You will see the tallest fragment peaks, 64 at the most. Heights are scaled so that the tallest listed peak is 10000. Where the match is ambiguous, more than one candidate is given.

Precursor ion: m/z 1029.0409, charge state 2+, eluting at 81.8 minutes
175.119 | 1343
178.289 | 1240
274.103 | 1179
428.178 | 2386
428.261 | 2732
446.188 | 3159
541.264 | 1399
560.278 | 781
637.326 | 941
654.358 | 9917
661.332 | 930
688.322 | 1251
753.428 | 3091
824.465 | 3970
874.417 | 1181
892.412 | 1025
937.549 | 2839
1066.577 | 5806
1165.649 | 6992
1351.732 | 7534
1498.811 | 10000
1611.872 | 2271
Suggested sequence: TGDTAIFWVELAVPEGPVR
Match confidence: very high, 99%
Alternative assignments: n/a
Modifications: none
Calculated mass: 2056.0629 Da
Precursor mass error: +2.1 ppm
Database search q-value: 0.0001
Source protein: Obscurin (Obscn, A2AAJ9)
Position in protein: 432-450
Protein's organism: Mus musculus
Neutral mass: 2056.067 Da
Stretches of unproven order: T1-D3, T4-A5, P14-E15, G16-V18
Peak assignments:
y1	175.12
b3	274.10
b5-H2O	428.18
y4	428.26
b5	446.19
b6-H2O	541.26
y6-NH3	637.33
y6	654.36
b7-H2O	688.32
y7	753.43
y8	824.47
b8-H2O	874.42
b8	892.41
y9	937.55
y10	1066.58
y11	1165.65
y12	1351.73
y13	1498.81
y14	1611.87

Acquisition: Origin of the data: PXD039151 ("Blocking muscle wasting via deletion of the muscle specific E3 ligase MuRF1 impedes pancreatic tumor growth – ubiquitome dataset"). The analysed material came from Mus musculus. Experimental condition: material: tibialis anterior muscle (pooled); extract: diGly (K-ε-GG) ubiquitin remnant peptide enrichment. Peptides were produced with trypsin as the protease. Recorded with HCD fragmentation (instrument: Orbitrap Fusion Lumos).